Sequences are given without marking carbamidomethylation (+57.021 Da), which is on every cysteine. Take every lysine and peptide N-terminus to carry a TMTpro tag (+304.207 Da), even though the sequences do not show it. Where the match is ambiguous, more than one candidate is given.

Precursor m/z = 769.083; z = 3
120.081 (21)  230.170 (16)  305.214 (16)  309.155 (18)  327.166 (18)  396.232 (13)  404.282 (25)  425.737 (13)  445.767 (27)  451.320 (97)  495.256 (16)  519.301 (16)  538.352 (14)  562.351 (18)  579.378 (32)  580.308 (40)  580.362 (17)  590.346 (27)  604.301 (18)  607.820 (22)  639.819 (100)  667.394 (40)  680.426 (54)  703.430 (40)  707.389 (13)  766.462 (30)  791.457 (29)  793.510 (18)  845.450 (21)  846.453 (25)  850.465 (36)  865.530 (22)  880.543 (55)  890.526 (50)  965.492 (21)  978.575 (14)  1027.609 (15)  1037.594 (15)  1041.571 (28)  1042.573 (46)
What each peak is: 451.320 y(1) +K, 579.378 y(2) +Q, 680.426 y(3) +T, 793.510 y(4) +L, 880.543 y(5) +S, 1027.609 y(6) +F, 404.282 b(1) +V, 590.346 b(3) +GE, 703.430 b(4) +L, 850.465 b(5) +M(ox), 965.492 b(6) +D, 562.351 a(3), 120.081 F immonium, 305.214 whole tag
Possible sequences:
  VGELM(ox)DQNAFSLTQK, 0.99
PTMs: oxidation on M5 | Formula: C88[13C]14H167N21[15N]4O32S | Cleavages seen: 11 of 14 | Protein match: General transcription factor IIH subunit 5 (GTF2H5, Q6ZYL4) | Protein's organism: Homo sapiens | Observed mass: 2304.227 Da | Order not shown by the fragments: G2-E3, Q7-A9

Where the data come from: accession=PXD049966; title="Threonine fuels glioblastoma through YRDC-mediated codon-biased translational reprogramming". The biological source of the sample is Homo sapiens. The study asks how threonine and the tRNA t6A-modifying enzyme YRDC support elevated translation in glioblastoma stem cells. Proteomes of patient-derived glioblastoma stem cells grown in control or threonine-altered medium were compared using multiplexed TMTpro labelling. Cell pellets lysed in NP-40 buffer with protease and phosphatase inhibitors; 50 µg protein trypsin-digested, TMTpro labelled, fractionated, and analysed on an Orbitrap Fusion Lumos with MS2 acquisition. Recorded for this sample: strain: GSC456; material: glioblastoma stem cells; health: glioblastoma; fraction: 04. The peptides result from digestion with trypsin. Instrument: Orbitrap Fusion Lumos (fragmentation by HCD).